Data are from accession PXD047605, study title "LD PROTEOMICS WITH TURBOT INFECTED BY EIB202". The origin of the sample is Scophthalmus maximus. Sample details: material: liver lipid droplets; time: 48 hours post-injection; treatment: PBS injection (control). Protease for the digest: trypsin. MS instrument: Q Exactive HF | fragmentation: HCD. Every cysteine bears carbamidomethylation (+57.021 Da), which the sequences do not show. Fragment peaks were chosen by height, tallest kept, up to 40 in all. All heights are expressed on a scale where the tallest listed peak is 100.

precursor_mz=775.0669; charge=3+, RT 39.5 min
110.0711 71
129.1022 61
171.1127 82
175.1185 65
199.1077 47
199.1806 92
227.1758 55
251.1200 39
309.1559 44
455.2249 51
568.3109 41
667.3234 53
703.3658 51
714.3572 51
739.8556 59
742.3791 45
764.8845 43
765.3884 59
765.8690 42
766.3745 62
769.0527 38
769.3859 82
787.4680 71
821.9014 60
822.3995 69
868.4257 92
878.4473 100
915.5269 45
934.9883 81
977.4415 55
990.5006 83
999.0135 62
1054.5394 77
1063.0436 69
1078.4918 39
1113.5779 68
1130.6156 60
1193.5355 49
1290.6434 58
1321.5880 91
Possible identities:
1. PTQQLINTHCSQQGTLDILR | 99%
Mods: only the fixed ones | Calculated monoisotopic mass: 2322.1750 Da | Mass error: +1.7 ppm | Share of listed intensity explained: 69% | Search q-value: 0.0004 | Observed mass: 2322.179 Da | Residues the ladder does not order: S11-Q12, G14-L19
Labelled peaks: immonium H = 110.0711, a2 = 171.1127, y1 = 175.1185, b2 = 199.1077, int(LI-CO) = 199.1806, int(LI) = 227.1758, b3-H2O = 309.1559, b4 = 455.2249, b5 = 568.3109, y12 2+ = 714.3572, y13 2+ = 764.8845, y13 2+ 13C = 765.3884, parent-NH3 3+ = 769.3859, y7 = 787.4680, y14 2+ = 821.9014, y14 2+ 13C = 822.3995, y15 2+ = 878.4473, y8 = 915.5269, y16 2+ = 934.9883, y17-NH3 2+ = 990.5006, y17 2+ = 999.0135, y18-NH3 2+ = 1054.5394, y18 2+ = 1063.0436, y19 2+ = 1113.5779, y10 = 1130.6156, y11 = 1290.6434